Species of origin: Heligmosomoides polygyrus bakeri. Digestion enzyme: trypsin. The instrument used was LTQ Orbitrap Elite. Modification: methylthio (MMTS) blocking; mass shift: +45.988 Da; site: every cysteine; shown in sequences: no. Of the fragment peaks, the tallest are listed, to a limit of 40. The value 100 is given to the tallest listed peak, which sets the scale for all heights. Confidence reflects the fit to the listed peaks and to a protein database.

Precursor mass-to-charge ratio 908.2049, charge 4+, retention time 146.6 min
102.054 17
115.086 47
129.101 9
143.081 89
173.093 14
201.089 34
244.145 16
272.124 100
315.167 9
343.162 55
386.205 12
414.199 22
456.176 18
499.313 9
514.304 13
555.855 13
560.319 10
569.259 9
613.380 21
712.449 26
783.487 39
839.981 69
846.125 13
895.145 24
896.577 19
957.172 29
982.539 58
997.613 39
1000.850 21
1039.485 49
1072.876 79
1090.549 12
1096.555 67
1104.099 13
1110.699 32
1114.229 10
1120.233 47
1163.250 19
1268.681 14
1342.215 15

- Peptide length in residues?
  It contains 33 residues.

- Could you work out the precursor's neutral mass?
  Result 3628.790 Da; calc: (m/z − 1.00728) × 4.

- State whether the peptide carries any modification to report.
  No modifications to list.

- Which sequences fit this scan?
  AAEAATDMWFSELKDPGMPEDNILTLAVVNRPK (confidence 99%)

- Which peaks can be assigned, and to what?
  immonium E at 102.054, a2+ at 115.086, y1-H2O+ at 129.101, b2+ at 143.081, AT internal at 173.093, AE internal at 201.089, b3+ at 272.124, a4+ at 315.167, b4+ at 343.162, a5+ at 386.205, b5+ at 414.199, PEDN internal at 456.176, y9++ at 499.313, y10++ at 555.855, y15+++ at 560.319, PEDNI internal at 569.259, y5+ at 613.380, y6+ at 712.449, y7+ at 783.487, y15++ at 839.981, y23+++ at 846.125, y24+++ at 895.145, y8+ at 896.577, y25+++ at 957.172, y18++ at 982.539, y9+ at 997.613, y26+++ at 1000.850, y28+++ at 1072.876, y29+++ at 1096.555, y20++ at 1104.099, y10+ at 1110.699, y30+++ at 1120.233, y31+++ at 1163.250, y23++ at 1268.681, y24++ at 1342.215